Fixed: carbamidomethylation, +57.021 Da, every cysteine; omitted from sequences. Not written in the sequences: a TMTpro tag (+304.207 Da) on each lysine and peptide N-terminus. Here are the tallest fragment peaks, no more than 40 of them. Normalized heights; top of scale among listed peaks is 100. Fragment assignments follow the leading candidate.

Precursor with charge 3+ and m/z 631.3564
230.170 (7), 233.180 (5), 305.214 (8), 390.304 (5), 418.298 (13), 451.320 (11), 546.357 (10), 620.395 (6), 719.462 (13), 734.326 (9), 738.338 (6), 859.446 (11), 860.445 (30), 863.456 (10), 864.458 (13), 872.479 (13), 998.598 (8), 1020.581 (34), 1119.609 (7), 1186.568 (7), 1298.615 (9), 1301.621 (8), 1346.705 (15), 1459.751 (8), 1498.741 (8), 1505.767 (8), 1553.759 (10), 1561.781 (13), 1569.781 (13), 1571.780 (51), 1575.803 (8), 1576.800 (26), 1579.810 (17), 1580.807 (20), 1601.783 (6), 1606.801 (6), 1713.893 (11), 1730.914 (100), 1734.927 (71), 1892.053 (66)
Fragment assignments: 451.320 (y1 +K), 998.598 (y6), 1346.705 (y9 +PND(na)), 418.298 (b1 +I), 546.357 (b2 +Q), 390.304 (a1), 1892.053 (precursor), 305.214 (intact tag)
First choice: IQPNDGPVFFK with a sodium ion in place of a proton (+21.982 Da); the site is not settled [0.40]
Precursor neutral mass: 1891.047 Da

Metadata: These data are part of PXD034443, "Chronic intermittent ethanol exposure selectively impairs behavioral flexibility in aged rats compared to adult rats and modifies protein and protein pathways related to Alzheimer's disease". Species sampled: Rattus norvegicus. The sample: material: hippocampus; time: aged (70 weeks old at start); tmt mix: ethanol gavage and water gavage rats; fraction: 11. Digested with trypsin. Acquired on Q Exactive HF.